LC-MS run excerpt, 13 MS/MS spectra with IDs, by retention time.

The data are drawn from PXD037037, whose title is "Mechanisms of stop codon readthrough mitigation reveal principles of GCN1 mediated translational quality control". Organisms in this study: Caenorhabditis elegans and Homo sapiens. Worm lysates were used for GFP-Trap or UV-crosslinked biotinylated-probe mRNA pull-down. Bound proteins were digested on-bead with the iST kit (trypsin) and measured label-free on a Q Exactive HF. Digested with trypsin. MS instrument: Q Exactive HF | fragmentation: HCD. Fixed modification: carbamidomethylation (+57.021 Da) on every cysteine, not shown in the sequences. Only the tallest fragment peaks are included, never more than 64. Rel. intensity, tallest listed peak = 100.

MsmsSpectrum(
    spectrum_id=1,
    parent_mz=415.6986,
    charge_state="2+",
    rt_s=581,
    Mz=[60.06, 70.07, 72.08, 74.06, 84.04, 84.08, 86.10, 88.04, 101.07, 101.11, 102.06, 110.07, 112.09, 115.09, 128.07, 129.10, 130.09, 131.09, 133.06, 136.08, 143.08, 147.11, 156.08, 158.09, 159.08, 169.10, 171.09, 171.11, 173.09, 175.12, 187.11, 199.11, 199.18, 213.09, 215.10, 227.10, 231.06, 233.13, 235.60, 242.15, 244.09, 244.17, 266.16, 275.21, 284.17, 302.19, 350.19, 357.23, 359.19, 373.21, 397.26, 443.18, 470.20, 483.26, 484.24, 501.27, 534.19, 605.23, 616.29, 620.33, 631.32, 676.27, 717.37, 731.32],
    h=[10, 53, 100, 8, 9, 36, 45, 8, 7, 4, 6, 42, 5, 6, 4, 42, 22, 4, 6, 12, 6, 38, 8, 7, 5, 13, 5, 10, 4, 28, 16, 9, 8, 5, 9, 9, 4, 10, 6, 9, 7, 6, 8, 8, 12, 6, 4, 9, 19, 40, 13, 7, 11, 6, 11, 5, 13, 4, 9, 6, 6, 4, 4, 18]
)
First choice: VDDQPEK
Match probability: 99%
Mass error: +1.1 ppm
Bond coverage: 5 of 6
Taxon: Caenorhabditis elegans
Measured neutral mass: 829.383 Da
What each peak is: immonium V = 72.08, immonium P = 70.07, y1-H2O+ = 129.10, y3+ = 373.21, y1+ = 147.11, immonium K-NH3 = 84.08, y1-NH3+ = 130.09, y6+ = 731.32, a2+ = 187.11, y4-NH3+ = 484.24, immonium E-H2O = 84.04, b2+ = 215.10, y5+ = 616.29, immonium D = 88.04, immonium Q = 101.07, y4-H2O+ = 483.26, immonium E = 102.06, y4+ = 501.27, immonium K = 101.11

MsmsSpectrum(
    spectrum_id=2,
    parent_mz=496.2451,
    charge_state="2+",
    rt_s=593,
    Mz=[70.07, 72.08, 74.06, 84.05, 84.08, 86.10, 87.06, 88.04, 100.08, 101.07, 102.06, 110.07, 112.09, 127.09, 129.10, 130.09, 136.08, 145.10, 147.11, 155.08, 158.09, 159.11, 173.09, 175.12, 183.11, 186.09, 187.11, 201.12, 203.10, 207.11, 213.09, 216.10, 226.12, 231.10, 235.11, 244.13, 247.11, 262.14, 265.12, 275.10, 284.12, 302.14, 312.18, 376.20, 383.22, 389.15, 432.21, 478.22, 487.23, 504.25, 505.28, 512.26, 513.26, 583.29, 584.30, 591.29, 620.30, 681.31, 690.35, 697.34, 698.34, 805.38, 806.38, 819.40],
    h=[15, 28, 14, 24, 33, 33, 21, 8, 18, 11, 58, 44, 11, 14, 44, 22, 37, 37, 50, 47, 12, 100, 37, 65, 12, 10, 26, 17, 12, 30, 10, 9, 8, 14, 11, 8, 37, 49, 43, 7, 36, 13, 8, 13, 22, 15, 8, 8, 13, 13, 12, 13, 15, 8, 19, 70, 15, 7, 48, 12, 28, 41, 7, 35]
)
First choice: ATEVSQNSR
Match probability: 99%
Mass error: +2.6 ppm
Bond coverage: 6 of 8
Taxon: Caenorhabditis elegans
Measured neutral mass: 990.476 Da
What each peak is: y5+ = 591.29, y1+ = 175.12, immonium E = 102.06, y6+ = 690.35, b2-H2O+ = 155.08, b2+ = 173.09, a2+ = 145.10, b3-H2O+ = 284.12, y7+ = 819.40, immonium V = 72.08, immonium E-H2O = 84.05, immonium N = 87.06, immonium T = 74.06, y4+ = 504.25, b3+ = 302.14, y3+ = 376.20, y4-NH3+ = 487.23, y1-NH3+ = 158.09, immonium R-NH3 = 112.09, immonium Q = 101.07

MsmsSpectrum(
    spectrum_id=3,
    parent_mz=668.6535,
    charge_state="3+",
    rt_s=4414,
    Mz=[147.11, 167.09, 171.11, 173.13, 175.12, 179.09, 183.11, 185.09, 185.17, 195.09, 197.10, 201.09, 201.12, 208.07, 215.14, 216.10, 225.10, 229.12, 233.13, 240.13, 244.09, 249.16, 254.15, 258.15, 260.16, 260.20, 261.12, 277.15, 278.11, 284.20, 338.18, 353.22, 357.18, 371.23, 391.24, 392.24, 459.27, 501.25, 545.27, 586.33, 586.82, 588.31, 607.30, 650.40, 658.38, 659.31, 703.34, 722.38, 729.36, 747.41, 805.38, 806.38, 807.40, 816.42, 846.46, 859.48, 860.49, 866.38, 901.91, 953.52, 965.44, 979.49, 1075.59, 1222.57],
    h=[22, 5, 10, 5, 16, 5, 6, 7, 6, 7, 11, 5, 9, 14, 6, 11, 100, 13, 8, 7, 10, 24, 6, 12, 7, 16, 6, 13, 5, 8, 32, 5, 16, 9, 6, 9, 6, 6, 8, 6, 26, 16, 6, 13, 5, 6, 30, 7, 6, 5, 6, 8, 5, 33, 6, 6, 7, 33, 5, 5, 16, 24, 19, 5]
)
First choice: SHIYLDAEESHSVM[+15.9949]ELK
Match probability: 90%
Mass error: +4.0 ppm
Bond coverage: 7 of 16
Taxon: Caenorhabditis elegans
Measured neutral mass: 2002.939 Da
What each peak is: b2+ = 225.10, b3+ = 338.18, y1+ = 147.11, y2+ = 260.20, a2+ = 197.10, y3-H2O+ = 371.23, y6+ = 722.38, b4+ = 501.25, b6+ = 729.36, y6-CH4SO+ = 658.38
Probably co-isolated: LDQYLDENAVR, charge 2, m/z 668.33; its peaks: y1+ = 175.12, b2+ = 229.12, b3+ = 357.18, y4+ = 459.27, y5+ = 588.31, y6+ = 703.34, y7+ = 816.42, y8+ = 979.49, y10+ = 1222.57

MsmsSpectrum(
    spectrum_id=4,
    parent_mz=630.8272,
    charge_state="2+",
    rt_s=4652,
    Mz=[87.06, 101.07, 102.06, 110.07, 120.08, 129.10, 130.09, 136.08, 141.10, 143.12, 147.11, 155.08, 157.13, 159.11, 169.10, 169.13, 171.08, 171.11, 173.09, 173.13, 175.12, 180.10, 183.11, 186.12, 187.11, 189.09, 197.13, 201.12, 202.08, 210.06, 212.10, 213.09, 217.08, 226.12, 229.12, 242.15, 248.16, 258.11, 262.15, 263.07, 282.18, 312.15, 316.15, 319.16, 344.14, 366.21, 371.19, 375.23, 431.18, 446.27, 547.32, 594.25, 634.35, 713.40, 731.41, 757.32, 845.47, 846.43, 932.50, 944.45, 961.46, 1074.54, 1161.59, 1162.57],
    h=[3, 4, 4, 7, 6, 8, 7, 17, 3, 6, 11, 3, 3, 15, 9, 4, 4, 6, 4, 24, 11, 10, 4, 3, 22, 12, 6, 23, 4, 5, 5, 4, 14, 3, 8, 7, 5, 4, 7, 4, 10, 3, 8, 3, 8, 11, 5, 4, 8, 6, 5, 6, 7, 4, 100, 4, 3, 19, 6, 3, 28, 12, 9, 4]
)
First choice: VSLDDPSTAISR
Match probability: 99%
Mass error: +3.3 ppm
Bond coverage: 11 of 11
Measured neutral mass: 1259.640 Da
What each peak is: y7+ = 731.41, y9+ = 961.46, internal SL-CO = 173.13, internal SL = 201.12, b2+ = 187.11, y8+ = 846.43, a2+ = 159.11, internal ST = 189.09, y10+ = 1074.54, y1+ = 175.12, y7++ = 366.21, b3-H2O+ = 282.18, y11+ = 1161.59, b2-H2O+ = 169.10, internal LDD = 344.14, internal SLD = 316.15, internal LD = 229.12, internal SLDD = 431.18, y6+ = 634.35, y2+ = 262.15, y4+ = 446.27, y5+ = 547.32, internal SL-H2O = 183.11, y3+ = 375.23, internal TA = 173.09, internal DP = 213.09, y7-H2O+ = 713.40, internal ST-H2O = 171.08, internal TA-H2O = 155.08

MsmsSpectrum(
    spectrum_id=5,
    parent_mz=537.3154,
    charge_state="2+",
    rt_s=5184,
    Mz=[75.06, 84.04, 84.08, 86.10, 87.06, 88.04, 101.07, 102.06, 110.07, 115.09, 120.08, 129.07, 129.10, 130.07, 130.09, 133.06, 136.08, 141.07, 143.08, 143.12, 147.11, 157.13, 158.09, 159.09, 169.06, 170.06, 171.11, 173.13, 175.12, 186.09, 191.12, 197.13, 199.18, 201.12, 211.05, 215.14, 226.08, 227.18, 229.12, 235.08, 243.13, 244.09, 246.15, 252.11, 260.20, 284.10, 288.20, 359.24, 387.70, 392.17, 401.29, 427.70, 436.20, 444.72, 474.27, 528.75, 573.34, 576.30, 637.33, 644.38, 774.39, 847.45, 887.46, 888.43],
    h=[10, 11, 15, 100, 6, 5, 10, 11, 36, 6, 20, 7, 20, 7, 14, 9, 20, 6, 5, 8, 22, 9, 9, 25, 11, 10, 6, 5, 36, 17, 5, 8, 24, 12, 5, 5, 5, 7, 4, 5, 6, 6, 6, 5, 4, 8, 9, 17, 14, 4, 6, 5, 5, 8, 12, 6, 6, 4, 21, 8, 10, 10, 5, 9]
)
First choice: LLSAIDSNLK
Match probability: 90%
Mass error: +3.2 ppm
Bond coverage: 4 of 9
Taxon: Caenorhabditis elegans
Measured neutral mass: 1072.616 Da
What each peak is: immonium L/I = 86.10, a2+ = 199.18, y1+ = 147.11, y1-H2O+ = 129.10, immonium K-NH3 = 84.08, y1-NH3+ = 130.09, y8+ = 847.45, b2+ = 227.18, immonium N = 87.06, immonium D = 88.04, y2+ = 260.20, y5+ = 576.30

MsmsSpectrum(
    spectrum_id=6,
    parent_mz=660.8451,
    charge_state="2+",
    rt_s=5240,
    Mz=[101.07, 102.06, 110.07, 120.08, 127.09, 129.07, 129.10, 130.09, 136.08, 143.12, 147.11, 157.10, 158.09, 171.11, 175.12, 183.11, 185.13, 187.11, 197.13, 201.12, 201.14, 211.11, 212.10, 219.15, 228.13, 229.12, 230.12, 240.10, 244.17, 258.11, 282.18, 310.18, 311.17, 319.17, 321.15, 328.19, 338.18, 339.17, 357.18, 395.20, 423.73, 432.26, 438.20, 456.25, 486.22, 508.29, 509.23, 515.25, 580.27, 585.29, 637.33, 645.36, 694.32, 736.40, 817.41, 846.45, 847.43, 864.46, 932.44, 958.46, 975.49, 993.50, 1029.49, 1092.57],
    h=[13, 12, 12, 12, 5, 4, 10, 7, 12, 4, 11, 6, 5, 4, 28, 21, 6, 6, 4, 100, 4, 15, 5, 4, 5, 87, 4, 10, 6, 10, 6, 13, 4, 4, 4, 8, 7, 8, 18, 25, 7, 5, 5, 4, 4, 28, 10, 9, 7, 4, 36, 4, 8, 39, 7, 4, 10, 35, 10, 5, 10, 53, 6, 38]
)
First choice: EVVEQVELGYR
Match probability: 99%
Mass error: +2.7 ppm
Bond coverage: 9 of 10
Taxon: Caenorhabditis elegans
Measured neutral mass: 1319.676 Da
What each peak is: a2+ = 201.12, b2+ = 229.12, y8+ = 993.50, y6+ = 736.40, y9+ = 1092.57, y5+ = 637.33, y7+ = 864.46, y1+ = 175.12, y4+ = 508.29, y3+ = 395.20, internal VEQ = 357.18, b2-H2O+ = 211.11, b3-H2O+ = 310.18, immonium Q = 101.07, a1+ = 102.06, immonium Y = 136.08, internal EQ-H2O = 240.10, internal EQ = 258.11, y8-H2O+ = 975.49, y7-NH3+ = 847.43, b3+ = 328.19, internal VEQ-H2O = 339.17, y2+ = 338.18, y7-H2O++ = 423.73, internal QV = 228.13, y1-NH3+ = 158.09, internal LG = 171.11, internal VVEQ = 456.25, b5+ = 585.29, y7-H2O+ = 846.45, y2-NH3+ = 321.15, y5++ = 319.17, internal LG-CO = 143.12, internal EQ-CO = 230.12, internal EQVE = 486.22

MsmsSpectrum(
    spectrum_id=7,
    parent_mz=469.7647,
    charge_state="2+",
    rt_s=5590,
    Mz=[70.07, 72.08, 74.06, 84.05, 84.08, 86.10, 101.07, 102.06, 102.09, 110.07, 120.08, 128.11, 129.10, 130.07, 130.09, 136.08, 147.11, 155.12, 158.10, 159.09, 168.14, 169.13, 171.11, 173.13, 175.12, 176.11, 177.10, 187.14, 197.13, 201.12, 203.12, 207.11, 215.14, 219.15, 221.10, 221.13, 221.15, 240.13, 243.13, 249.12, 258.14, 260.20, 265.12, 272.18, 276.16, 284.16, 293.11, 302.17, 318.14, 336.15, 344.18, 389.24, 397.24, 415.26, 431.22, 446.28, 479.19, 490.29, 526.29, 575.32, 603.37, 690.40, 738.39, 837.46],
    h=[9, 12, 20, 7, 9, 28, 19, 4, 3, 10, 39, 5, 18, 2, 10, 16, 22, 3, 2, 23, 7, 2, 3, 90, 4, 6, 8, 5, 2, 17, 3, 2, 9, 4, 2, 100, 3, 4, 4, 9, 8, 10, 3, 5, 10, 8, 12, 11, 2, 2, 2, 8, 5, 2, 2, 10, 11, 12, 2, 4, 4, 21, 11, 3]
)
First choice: TFSLTLEK
Match probability: 99%
Mass error: +3.0 ppm
Bond coverage: 7 of 7
Taxon: Caenorhabditis elegans
Measured neutral mass: 937.515 Da
What each peak is: a2+ = 221.13, internal SL-CO = 173.13, immonium F = 120.08, immonium L/I = 86.10, y1+ = 147.11, y6+ = 690.40, a1+ = 74.06, y1-H2O+ = 129.10, internal SL = 201.12, y4+ = 490.29, internal SLT = 302.17, y2+ = 276.16, y1-NH3+ = 130.09, immonium K-NH3 = 84.08, internal LT = 215.14, b2+ = 249.12, y2-H2O+ = 258.14, y3+ = 389.24, internal SLT-H2O = 284.16, immonium E-H2O = 84.05, internal LT-CO = 187.14, y5+ = 603.37, internal LE = 243.13, immonium E = 102.06, y7+ = 837.46, internal TLE = 344.18, internal LT-H2O = 197.13, internal SLTL = 415.26, b3-H2O+ = 318.14, b3+ = 336.15

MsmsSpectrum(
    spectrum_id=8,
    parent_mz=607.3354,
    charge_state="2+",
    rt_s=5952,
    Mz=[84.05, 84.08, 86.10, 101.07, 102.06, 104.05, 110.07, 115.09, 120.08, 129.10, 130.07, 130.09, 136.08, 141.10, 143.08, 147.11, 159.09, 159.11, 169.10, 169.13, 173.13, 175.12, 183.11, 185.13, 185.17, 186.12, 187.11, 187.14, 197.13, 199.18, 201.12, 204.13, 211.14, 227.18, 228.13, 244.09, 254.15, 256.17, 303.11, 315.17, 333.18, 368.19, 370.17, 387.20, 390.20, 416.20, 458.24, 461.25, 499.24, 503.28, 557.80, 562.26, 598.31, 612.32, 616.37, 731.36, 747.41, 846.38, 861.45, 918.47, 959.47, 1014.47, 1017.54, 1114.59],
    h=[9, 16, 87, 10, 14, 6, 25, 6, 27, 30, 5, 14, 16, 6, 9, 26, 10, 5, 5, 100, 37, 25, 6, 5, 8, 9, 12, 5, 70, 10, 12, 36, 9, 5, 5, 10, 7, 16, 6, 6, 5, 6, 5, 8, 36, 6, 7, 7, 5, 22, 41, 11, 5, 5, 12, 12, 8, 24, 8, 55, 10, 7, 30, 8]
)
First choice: VPVGNMLLGEGK
Match probability: 99%
Mass error: +2.1 ppm
Bond coverage: 11 of 11
Taxon: Caenorhabditis elegans
Measured neutral mass: 1212.656 Da
What each peak is: a2+ = 169.13, immonium L/I = 86.10, b2+ = 197.13, y9+ = 918.47, y11++ = 557.80, y4+ = 390.20, y2+ = 204.13, y10+ = 1017.54, y1-H2O+ = 129.10, y1+ = 147.11, y5+ = 503.28, immonium K-NH3 = 84.08, y1-NH3+ = 130.09, immonium E = 102.06, y6+ = 616.37, y2-NH3+ = 187.11, internal LL-CO = 199.18, internal GEG = 244.09, y2-H2O+ = 186.12, immonium E-H2O = 84.05, y8+ = 861.45, y7+ = 747.41, y11+ = 1114.59, internal PVG = 254.15, internal GNML = 416.20, internal GNM = 303.11, immonium M = 104.05, y3-H2O+ = 315.17, internal PVGN = 368.19, y3+ = 333.18, internal LL = 227.18, internal PVGNM = 499.24, internal PVGNML = 612.32

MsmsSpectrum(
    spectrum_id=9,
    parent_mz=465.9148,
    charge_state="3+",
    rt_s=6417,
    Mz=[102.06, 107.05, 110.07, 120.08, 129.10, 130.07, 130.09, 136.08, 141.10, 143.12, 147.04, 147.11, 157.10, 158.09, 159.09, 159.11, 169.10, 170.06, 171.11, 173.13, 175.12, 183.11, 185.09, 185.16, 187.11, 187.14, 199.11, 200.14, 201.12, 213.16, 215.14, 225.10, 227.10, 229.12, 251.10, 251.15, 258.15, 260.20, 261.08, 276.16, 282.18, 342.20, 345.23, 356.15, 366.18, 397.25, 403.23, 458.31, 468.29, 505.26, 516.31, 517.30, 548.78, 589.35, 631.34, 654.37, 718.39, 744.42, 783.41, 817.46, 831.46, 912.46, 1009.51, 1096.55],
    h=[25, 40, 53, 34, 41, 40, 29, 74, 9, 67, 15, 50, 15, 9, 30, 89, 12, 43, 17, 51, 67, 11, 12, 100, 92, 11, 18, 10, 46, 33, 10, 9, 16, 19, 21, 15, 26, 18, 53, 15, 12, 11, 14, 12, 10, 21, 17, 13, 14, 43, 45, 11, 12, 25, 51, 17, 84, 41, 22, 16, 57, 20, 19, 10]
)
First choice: LSVSPEEWAHLK
Match probability: 99%
Mass error: +2.3 ppm
Bond coverage: 10 of 11
Taxon: Caenorhabditis elegans
Measured neutral mass: 1394.723 Da
What each peak is: immonium H = 110.07, a2+ = 173.13, y1+ = 147.11, b2+ = 201.12, y8++ = 505.26, y1-H2O+ = 129.10, immonium W = 159.09, y1-NH3+ = 130.09, immonium E = 102.06, y6+ = 783.41, y3+ = 397.25, y7+ = 912.46, y8+ = 1009.51, y2+ = 260.20, y5+ = 654.37, y4+ = 468.29, y9++ = 548.78, b3-H2O+ = 282.18, internal PEE = 356.15, b2-H2O+ = 183.11, y9+ = 1096.55
Probably co-isolated: LVEMLGLR, charge 2, m/z 465.78; its peaks: y1+ = 175.12, b2+ = 213.16, b3+ = 342.20, y3+ = 345.23, y4+ = 458.31, y5+ = 589.35, y6+ = 718.39, y7+ = 817.46

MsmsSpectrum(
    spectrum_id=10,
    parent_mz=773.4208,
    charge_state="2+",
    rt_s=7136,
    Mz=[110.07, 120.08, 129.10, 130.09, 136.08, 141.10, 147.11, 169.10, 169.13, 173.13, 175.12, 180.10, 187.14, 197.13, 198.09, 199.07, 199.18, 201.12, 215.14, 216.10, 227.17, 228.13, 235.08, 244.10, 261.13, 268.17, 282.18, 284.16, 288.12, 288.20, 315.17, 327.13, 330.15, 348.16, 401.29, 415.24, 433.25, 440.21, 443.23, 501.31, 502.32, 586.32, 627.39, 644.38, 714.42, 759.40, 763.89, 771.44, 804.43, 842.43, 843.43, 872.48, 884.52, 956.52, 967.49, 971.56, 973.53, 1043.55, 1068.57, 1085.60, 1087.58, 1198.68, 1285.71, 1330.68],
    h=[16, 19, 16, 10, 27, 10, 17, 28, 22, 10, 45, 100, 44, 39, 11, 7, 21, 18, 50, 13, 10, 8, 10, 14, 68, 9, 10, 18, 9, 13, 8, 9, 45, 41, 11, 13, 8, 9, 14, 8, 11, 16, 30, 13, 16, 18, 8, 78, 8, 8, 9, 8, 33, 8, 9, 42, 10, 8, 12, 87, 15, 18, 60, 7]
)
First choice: LM[+15.9949]SINSLGSPEILR
Match probability: 99%
Mass error: +2.5 ppm
Bond coverage: 11 of 13
Taxon: Caenorhabditis elegans
Measured neutral mass: 1544.827 Da
What each peak is: y10+ = 1085.60, y7+ = 771.44, b2+ = 261.13, y12+ = 1285.71, b3-H2O+ = 330.15, y1+ = 175.12, y9+ = 971.56, b3+ = 348.16, b2-CH4SO+ = 197.13, y8+ = 884.52, y5+ = 627.39, internal IL-CO = 199.18, b3-CH4SO+ = 284.16, internal SI = 201.12, y11+ = 1198.68, y6+ = 714.42, b4-H2O+ = 443.23, y2+ = 288.20, y10-NH3+ = 1068.57, y3+ = 401.29, internal SI-CO = 173.13, internal M[+15.9949]S = 235.08, internal IL = 227.17, internal SIN = 315.17, internal IN = 228.13

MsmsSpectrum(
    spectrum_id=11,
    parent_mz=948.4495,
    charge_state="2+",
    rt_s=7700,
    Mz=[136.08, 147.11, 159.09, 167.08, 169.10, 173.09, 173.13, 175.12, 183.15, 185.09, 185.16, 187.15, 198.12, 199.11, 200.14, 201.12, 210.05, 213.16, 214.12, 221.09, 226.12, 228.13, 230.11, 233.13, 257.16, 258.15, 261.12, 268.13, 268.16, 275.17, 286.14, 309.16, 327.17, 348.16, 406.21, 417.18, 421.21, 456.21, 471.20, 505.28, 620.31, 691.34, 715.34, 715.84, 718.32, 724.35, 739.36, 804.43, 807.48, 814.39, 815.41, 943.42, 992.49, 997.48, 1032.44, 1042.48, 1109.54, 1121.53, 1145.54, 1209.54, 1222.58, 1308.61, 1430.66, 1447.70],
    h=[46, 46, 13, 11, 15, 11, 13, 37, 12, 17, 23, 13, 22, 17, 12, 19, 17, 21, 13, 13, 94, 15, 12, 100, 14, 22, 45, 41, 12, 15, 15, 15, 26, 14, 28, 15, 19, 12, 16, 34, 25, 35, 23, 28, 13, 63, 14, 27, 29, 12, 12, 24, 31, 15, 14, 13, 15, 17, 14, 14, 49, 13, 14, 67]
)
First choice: TSPYPQTEGMLADVMQK
Match probability: 99%
Mass error: +2.1 ppm
Bond coverage: 12 of 16
Taxon: Caenorhabditis elegans
Measured neutral mass: 1894.884 Da
What each peak is: internal PY-CO = 233.13, internal PQ = 226.12, y13+ = 1447.70, y13++ = 724.35, y11+ = 1222.58, y1+ = 147.11, immonium Y = 136.08, internal PY = 261.12, b3-H2O+ = 268.13, y6+ = 691.34, y4+ = 505.28, y9+ = 992.49, y3+ = 406.21, y13-NH3++ = 715.84, y7+ = 804.43, internal PQT = 327.17, y5+ = 620.31, b9-H2O+ = 943.42, y13-H2O++ = 715.34, internal PQ-CO = 198.12, a3+ = 258.15, y10+ = 1121.53, internal SP = 185.09, y2+ = 275.17, internal PQT-H2O = 309.16, b3+ = 286.14, internal ADVM = 417.18, y13-NH3+ = 1430.66, y2-H2O+ = 257.16, internal SPY = 348.16, internal QT = 230.11, internal PQTE = 456.21, internal SP-H2O = 167.08

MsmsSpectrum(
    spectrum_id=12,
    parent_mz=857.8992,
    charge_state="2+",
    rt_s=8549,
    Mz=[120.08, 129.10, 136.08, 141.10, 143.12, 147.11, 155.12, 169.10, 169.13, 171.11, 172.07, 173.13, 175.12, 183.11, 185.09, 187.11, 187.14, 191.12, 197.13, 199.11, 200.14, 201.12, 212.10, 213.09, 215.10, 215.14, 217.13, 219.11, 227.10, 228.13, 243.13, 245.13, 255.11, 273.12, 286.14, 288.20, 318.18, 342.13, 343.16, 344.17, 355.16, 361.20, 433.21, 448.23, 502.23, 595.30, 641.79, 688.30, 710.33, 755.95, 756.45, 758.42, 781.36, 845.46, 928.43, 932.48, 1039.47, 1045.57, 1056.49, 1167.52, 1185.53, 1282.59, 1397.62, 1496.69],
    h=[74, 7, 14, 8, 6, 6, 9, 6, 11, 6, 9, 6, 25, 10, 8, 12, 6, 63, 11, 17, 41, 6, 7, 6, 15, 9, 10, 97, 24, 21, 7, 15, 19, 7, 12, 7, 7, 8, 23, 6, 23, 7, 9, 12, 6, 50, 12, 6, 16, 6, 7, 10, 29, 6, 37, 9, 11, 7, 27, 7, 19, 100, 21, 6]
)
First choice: FAVDPEQFADFSWR
Match probability: 99%
Mass error: +3.0 ppm
Bond coverage: 12 of 13
Taxon: Caenorhabditis elegans
Measured neutral mass: 1713.784 Da
What each peak is: y10+ = 1282.59, b2+ = 219.11, immonium F = 120.08, a2+ = 191.12, y4+ = 595.30, y7+ = 928.43, y6+ = 781.36, y8+ = 1056.49, y1+ = 175.12, internal PE = 227.10, internal PEQ = 355.16, y11+ = 1397.62, y9+ = 1185.53, internal PE-CO = 199.11, y5+ = 710.33, internal VD = 215.10, y3+ = 448.23, internal VD-CO = 187.11, y10++ = 641.79, internal AVD = 286.14, y8-NH3+ = 1039.47, b4+ = 433.21, internal DP-CO = 185.09, internal DPE = 342.13, y9-H2O+ = 1167.52, b3+ = 318.18, y2+ = 361.20, internal PEQFAD = 688.30, internal AV = 171.11, internal AV-CO = 143.12, internal DP = 213.09, y12+ = 1496.69, y2-NH3+ = 344.17, internal PEQF = 502.23

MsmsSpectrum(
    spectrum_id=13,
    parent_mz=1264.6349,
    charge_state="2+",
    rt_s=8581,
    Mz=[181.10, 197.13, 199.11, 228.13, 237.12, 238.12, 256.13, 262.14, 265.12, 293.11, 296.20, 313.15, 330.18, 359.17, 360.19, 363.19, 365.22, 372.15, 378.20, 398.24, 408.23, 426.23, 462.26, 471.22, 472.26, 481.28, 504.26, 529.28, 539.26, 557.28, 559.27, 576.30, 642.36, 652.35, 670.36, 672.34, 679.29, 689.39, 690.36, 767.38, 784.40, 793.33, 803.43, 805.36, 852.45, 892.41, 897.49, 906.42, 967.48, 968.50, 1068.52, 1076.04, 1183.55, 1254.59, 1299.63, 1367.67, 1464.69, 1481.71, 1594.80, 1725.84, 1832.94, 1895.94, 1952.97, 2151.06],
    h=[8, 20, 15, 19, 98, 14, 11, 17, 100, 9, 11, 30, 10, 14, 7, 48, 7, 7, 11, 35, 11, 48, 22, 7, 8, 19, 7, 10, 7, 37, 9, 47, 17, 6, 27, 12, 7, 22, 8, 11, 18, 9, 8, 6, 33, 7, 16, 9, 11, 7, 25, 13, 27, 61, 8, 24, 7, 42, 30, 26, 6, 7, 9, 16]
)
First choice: TYLPTGGLMLNIADTDYLNVTDK
Match probability: 99%
Mass error: +1.4 ppm
Bond coverage: 18 of 22
Taxon: Caenorhabditis elegans
Measured neutral mass: 2527.255 Da
What each peak is: b2+ = 265.12, a2+ = 237.12, y11+ = 1254.59, internal PTGGL = 426.23, y3+ = 363.19, b5+ = 576.30, y13+ = 1481.71, internal PTGGLM = 557.28, y7+ = 852.45, internal PTGG = 313.15, y14+ = 1594.80, y10+ = 1183.55, y15+ = 1725.84, y9+ = 1068.52, y12+ = 1367.67, y6+ = 689.39, y4+ = 462.26, internal LN = 228.13, y2+ = 262.14, y20+ = 2151.06, internal PT = 199.11, internal MLN = 359.17, internal PTG-H2O = 238.12, y20++ = 1076.04, b7-H2O+ = 672.34, y8+ = 967.48, b3+ = 378.20, internal PTG = 256.13, y5-NH3+ = 559.27, b18+ = 1952.97, b8+ = 803.43, internal LMLN = 472.26, internal PT-H2O = 181.10, y17+ = 1895.94, b3-H2O+ = 360.19, y13-NH3+ = 1464.69